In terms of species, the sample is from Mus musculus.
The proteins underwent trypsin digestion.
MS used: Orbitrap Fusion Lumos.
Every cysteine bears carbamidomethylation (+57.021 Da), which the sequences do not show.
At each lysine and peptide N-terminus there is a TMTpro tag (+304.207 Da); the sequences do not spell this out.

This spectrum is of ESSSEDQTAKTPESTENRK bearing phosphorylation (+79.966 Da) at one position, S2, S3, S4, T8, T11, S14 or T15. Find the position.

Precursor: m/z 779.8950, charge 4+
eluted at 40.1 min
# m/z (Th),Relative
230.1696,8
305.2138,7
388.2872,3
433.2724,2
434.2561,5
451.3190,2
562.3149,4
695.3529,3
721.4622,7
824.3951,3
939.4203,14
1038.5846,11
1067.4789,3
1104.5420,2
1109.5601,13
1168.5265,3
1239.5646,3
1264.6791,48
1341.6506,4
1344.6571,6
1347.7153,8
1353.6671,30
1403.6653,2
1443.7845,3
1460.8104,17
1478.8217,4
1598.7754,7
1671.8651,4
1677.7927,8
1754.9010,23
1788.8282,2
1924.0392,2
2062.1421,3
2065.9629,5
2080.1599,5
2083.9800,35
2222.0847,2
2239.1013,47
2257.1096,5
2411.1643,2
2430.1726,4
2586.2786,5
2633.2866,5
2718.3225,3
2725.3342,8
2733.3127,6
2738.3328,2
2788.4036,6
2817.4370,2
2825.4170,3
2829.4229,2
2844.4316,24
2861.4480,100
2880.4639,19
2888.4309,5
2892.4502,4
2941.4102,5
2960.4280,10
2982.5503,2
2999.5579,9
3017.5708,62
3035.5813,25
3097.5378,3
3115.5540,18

Result: site T11, ESSSEDQTAKT[Phospho]PESTENRK. Ion evidence (b8 at 1168.5265, b9 at 1239.5646 and b10 at 1671.8651) fits T11, not T8. Modification at T11 explains y6 at 1038.5846 and y8 at 1264.6791; modification at S14 does not. The observation of y6 at 1038.5846 and y8 at 1264.6791 is consistent with T11 and inconsistent with T15.

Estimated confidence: 0.99
Fragment matches: 305.2138 whole tag | 434.2561 b1 | 451.3190 y1 | 695.3529 b4 | 721.4622 y3 | 824.3951 b5 | 939.4203 b6 | 1038.5846 y6 | 1067.4789 b7 | 1168.5265 b8 | 1239.5646 b9 | 1264.6791 y8 | 1347.7153 y9-H3PO4 | 1671.8651 b10 | 1754.9010 b11-H3PO4 | 2080.1599 y13-H3PO4